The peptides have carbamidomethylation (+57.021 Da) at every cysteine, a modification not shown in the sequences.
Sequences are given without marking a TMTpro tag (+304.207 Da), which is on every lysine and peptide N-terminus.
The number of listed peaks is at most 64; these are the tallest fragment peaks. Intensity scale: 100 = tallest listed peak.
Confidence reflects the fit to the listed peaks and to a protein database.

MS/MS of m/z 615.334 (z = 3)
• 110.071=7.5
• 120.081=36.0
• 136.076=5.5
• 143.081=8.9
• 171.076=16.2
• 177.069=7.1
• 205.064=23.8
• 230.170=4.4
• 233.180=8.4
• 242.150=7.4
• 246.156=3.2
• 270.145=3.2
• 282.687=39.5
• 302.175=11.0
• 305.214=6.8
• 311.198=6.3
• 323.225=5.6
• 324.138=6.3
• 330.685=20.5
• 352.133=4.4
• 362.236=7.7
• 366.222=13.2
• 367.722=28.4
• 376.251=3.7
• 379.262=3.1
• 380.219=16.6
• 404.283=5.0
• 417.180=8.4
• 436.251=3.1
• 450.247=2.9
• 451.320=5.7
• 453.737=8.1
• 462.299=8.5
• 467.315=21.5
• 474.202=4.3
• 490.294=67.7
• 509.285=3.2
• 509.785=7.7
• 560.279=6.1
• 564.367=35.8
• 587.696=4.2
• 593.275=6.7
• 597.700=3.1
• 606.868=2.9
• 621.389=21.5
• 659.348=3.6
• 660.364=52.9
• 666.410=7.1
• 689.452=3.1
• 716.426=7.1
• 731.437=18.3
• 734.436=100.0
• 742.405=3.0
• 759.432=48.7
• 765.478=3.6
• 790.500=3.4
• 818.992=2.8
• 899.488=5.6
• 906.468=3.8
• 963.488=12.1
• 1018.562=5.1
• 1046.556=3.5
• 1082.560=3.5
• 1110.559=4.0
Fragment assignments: 120.081 Imm-F, 143.081 int. P(ox)G-CO, 171.076 int. P(ox)G, 177.069 int. M(ox)G-CO, 205.064 int. M(ox)G, 270.145 int. P(ox)GV, 282.687 y2^2, 305.214 intact tag, 311.198 y3^2, 352.133 int. M(ox)GF, 362.236 b1, 367.722 y4^2, 417.180 int. P(ox)GVM(ox), 451.320 y1, 462.299 a2, 474.202 int. P(ox)GVM(ox)G, 490.294 b2, 564.367 y2, 621.389 y3, 660.364 b4, 716.426 y4-H2O, 731.437 a5, 734.436 y4, 742.405 b5-NH3, 759.432 b5, 899.488 b7-CH4SO, 906.468 b6, 963.488 b7, 1046.556 b8-CH4SO, 1082.560 a8, 1110.559 b8
Ranked matches:
1) GQP(ox)GVM(ox)GFP(ox)GP(ox)K [75%]
Neutral mass: 1842.980 Da

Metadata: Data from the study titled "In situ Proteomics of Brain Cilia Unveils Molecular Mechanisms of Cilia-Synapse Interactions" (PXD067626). Taxonomy: Mus musculus. The sample: extract: streptavidin-enriched biotinylated proteins; fraction: fraction 6. Digestion was done with trypsin. Fragmentation type: HCD.